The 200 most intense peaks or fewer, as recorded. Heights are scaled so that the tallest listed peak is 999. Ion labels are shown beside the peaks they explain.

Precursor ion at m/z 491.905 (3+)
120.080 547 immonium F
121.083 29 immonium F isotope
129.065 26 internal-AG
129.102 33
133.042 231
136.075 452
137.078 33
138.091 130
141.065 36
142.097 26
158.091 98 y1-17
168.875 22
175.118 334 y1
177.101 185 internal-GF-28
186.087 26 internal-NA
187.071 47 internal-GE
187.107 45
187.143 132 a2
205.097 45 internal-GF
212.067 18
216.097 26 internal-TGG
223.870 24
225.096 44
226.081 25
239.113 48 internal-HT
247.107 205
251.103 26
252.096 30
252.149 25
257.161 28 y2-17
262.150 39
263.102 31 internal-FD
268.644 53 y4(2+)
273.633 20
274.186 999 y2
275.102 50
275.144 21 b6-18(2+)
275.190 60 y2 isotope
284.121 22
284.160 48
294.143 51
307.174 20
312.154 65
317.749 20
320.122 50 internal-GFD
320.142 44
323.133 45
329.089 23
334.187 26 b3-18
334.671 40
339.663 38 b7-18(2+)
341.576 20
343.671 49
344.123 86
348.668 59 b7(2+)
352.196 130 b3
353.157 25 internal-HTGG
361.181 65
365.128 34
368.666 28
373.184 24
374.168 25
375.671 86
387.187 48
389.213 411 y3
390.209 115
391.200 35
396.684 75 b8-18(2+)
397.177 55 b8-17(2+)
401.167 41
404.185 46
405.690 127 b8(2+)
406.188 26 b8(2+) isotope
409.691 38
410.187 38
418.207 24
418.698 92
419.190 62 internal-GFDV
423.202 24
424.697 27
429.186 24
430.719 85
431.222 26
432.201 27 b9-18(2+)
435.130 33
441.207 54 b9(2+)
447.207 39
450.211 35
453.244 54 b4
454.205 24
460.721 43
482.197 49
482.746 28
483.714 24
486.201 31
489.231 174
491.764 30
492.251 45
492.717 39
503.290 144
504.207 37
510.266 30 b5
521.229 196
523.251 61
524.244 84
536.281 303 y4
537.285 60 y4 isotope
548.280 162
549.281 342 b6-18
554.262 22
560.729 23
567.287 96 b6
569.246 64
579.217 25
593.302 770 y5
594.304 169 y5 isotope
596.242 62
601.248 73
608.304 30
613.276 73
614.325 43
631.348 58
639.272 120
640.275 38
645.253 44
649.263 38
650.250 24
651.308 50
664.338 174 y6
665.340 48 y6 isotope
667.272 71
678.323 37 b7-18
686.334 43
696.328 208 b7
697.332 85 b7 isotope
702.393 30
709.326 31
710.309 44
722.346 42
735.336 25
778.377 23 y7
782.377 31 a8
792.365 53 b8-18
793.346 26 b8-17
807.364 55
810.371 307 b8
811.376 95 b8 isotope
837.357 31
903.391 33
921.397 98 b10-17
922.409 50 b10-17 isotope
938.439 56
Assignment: TLHTGGENAGFDVR (prob. 99%)
Elemental formula: C62H96N20O22
Calculated monoisotopic mass: 1472.7008 Da
Explained intensity: 56%
Species: Nitrososphaera viennensis

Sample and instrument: Organism: Nitrososphaera viennensis EN76. Conditions of this sample: strain: EN76; material: membrane protein complex (ammonia monooxygenase band); treatment: DSSO cross-linking; medium: freshwater medium with ammonium chloride and pyruvate, continuous culture; extract: DDM membrane extract, BN-PAGE band 7. Digestion protease: trypsin. Mass spectrometer Q Exactive HF, fragmentation HCD.